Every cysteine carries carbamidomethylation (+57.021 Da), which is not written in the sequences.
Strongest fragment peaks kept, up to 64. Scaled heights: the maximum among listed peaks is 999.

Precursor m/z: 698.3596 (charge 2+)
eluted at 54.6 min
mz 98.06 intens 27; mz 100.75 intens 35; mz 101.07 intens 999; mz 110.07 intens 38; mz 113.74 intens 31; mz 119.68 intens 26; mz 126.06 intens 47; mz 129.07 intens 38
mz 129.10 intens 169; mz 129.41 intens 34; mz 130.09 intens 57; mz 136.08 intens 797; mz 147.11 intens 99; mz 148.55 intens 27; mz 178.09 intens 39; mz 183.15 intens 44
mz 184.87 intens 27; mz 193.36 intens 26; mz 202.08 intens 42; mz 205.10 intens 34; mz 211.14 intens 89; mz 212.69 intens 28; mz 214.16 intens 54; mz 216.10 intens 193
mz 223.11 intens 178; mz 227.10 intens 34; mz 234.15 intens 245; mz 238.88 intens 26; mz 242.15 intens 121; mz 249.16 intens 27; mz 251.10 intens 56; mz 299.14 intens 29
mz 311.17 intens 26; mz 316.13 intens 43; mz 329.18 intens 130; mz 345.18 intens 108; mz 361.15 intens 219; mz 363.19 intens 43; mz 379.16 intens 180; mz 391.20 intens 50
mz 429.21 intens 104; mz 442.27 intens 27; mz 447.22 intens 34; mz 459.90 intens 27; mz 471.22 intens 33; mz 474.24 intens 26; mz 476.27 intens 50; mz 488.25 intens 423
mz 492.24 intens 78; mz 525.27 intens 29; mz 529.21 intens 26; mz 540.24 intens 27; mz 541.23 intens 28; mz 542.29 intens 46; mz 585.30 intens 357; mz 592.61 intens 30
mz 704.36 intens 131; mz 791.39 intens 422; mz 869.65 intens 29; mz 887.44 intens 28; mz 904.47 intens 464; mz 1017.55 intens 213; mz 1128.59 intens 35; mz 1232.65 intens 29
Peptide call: YSQLLSNNLESK
ID confidence: 0.99
Other candidates: -
Error: +0.3 ppm | Share of listed intensity explained: 74% | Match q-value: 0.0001
Identified fragments: {"101.07": "Q immonium", "129.10": "y_1-H2O", "130.09": "y_1-NH3", "136.08": "Y immonium", "147.11": "y_1", "202.08": "internal-SN", "214.16": "internal-QL-CO", "216.10": "internal-SQ", "223.11": "a_2", "234.15": "y_2", "242.15": "internal-QL", "251.10": "b_2", "311.17": "internal-SQL-H2O", "316.13": "internal-SNN", "329.18": "internal-SQL", "345.18": "y_3-H2O", "361.15": "b_3-H2O", "363.19": "y_3", "379.16": "b_3", "429.21": "internal-LSNN", "442.27": "internal-SQLL", "474.24": "b_4-H2O", "476.27": "y_4", "492.24": "b_4", "704.36": "y_6", "791.39": "y_7", "887.44": "y_8-NH3", "904.47": "y_8", "1017.55": "y_9", "1128.59": "y_10-NH3", "1232.65": "y_11"}

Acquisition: The sample was digested using trypsin. Note that the instrument was Q Exactive.